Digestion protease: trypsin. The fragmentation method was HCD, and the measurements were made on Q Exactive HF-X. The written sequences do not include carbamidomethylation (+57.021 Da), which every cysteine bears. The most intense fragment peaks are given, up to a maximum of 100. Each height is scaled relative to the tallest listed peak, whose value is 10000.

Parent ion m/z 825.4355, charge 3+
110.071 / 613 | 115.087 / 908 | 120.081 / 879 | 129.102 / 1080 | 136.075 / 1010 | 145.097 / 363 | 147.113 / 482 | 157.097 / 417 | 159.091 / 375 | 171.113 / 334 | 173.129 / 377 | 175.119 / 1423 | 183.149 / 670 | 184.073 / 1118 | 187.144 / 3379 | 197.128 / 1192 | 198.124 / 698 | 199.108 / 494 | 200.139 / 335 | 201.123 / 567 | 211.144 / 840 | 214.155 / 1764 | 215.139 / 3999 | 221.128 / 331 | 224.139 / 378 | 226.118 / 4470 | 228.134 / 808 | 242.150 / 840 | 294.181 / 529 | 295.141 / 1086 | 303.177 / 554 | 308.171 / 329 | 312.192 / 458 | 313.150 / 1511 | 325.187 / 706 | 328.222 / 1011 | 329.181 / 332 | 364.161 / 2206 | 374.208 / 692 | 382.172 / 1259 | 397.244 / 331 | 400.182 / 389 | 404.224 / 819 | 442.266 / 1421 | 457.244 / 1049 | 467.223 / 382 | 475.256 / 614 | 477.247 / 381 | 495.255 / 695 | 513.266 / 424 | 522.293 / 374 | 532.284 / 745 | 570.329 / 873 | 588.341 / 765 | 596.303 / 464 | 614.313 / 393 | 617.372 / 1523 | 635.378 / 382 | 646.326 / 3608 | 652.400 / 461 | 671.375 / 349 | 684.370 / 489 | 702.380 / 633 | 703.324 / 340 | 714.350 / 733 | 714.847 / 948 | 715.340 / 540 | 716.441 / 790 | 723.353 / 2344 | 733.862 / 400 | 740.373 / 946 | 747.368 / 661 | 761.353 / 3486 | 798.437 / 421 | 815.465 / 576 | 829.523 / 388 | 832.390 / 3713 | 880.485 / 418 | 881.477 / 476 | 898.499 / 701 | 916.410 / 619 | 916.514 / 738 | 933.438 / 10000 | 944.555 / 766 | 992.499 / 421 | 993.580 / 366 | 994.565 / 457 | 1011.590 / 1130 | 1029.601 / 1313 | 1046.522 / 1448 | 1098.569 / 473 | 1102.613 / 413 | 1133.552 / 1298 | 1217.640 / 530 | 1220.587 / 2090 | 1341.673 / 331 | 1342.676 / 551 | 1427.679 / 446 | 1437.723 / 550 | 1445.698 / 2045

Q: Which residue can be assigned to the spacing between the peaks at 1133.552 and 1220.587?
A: The gap amounts to 87.035; the matching residue is serine (S) at residue mass 87.032.

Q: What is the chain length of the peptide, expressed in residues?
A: 22 residues long.

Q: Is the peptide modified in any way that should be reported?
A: None to report.

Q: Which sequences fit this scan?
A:
* TLLNPLYTLPQSSITADNQTQR [confident, 99%]

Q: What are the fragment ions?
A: imm Y at 136.075; SI-CO internal at 173.129; y1 at 175.119; PL-CO internal at 183.149; a2 at 187.144; b2-H2O at 197.128; PQ-CO internal at 198.124; LN-CO internal at 200.139; SI internal at 201.123; PL internal at 211.144; b2 at 215.139; PQ internal at 226.118; LN internal at 228.134; TLP-H2O internal at 294.181; PQS-H2O internal at 295.141; y2 at 303.177; TLP internal at 312.192; PQS internal at 313.150; LNP internal at 325.187; b3 at 328.222; PLY internal at 374.208; PQSS internal at 400.182; y3 at 404.224; b4 at 442.266; y8 2+ at 467.223; PLYT internal at 475.256; PQSSI internal at 513.266; b5-NH3 at 522.293; y4 at 532.284; PLYTL internal at 588.341; PQSSIT internal at 614.313; b6-NH3 at 635.378; y5 at 646.326; b6 at 652.400; y13-H2O 2+ at 714.350; y13-H2O 2+ 13C at 714.847; y13 2+ at 723.353; y6 at 761.353; b7-NH3 at 798.437; b7 at 815.465; y7 at 832.390; b8-H2O at 898.499; y8-NH3 at 916.410; b8 at 916.514; y8 at 933.438; b9-H2O at 1011.590; b9 at 1029.601; y9 at 1046.522; y10 at 1133.552; y11 at 1220.587; y13-H2O at 1427.679; y13 at 1445.698

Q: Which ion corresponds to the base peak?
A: m/z 933.438 is assigned as y8, that is, the last 8 residues (TADNQTQR), charge 1+.

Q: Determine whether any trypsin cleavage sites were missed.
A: The peptide contains none.

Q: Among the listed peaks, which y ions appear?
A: y1, y2, y3, y4, y5, y6, y7, y8, y9, y10, y11 and y13.